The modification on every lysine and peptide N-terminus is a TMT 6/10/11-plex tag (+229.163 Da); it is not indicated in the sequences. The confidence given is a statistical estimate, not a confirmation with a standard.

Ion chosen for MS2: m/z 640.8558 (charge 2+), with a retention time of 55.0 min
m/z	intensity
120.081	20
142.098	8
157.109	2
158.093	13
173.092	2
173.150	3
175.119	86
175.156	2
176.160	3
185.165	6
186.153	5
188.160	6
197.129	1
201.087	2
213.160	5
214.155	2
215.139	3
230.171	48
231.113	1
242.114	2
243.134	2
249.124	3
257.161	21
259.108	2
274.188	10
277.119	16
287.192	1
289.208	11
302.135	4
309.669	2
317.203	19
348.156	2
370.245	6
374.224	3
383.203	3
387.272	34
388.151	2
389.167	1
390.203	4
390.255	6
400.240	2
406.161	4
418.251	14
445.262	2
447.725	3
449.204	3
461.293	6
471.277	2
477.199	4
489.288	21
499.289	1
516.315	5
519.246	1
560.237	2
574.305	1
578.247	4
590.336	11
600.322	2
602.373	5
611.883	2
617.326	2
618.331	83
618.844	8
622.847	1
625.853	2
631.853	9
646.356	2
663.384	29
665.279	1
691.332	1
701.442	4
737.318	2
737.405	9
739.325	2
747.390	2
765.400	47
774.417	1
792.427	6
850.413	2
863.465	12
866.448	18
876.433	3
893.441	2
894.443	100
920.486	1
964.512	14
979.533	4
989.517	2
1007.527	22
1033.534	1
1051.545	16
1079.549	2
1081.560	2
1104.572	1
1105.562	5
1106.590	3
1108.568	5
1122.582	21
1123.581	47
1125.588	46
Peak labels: {"175.119": "y1 +R", "274.188": "y2 +V", "387.272": "y3 +I", "516.315": "y4 +E", "663.384": "y5 +F", "792.427": "y6 +E", "863.465": "y7 +A", "964.512": "y8 +T", "317.203": "b1 +S", "418.251": "b2 +T", "489.288": "b3 +A", "618.331": "b4 +E", "765.400": "b5 +F", "894.443": "b6 +E", "1007.527": "b7 +I", "1106.590": "b8 +V", "157.109": "y1-H2O", "158.093": "y1-NH3", "257.161": "y2-NH3", "370.245": "y3-NH3", "499.289": "y4-NH3", "646.356": "y5-NH3", "774.417": "y6-H2O", "400.240": "b2-H2O", "471.277": "b3-H2O", "600.322": "b4-H2O", "747.390": "b5-H2O", "876.433": "b6-H2O", "989.517": "b7-H2O", "289.208": "a1", "390.255": "a2", "461.293": "a3", "590.336": "a4", "737.405": "a5", "866.448": "a6", "979.533": "a7", "631.853": "parent-H2O²⁺", "173.092": "internal TA", "185.165": "internal IV-CO", "201.087": "internal AE", "213.160": "internal IV", "215.139": "internal EI-CO", "243.134": "internal EI", "249.124": "internal EF-CO", "259.108": "internal EF-H2O", "277.119": "internal EF", "302.135": "internal TAE", "348.156": "internal AEF", "388.151": "internal EFE-H2O", "390.203": "internal FEI", "406.161": "internal EFE", "449.204": "internal TAEF", "477.199": "internal AEFE", "519.246": "internal EFEI", "120.081": "immonium F", "230.171": "intact tag"}
Peptide call: STAEFEIVR, probability 0.99
Mods: only the fixed ones | Chemical formula: C54[13C]4H94N13[15N]O18 | Calculated mass: 1279.6975 Da | Precursor mass error: -0.4 ppm | Matched intensity: 77%

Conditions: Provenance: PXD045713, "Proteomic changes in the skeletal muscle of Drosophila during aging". Species: Drosophila melanogaster. Conditions of this sample: run type: fraction series; strain: w1118; material: thorax (skeletal muscle), male; mixed conditions: age 1 week and 8 weeks; fraction: 9. Enzymatic digestion was performed using trypsin. The instrument was Orbitrap Fusion, and the fragmentation method was HCD.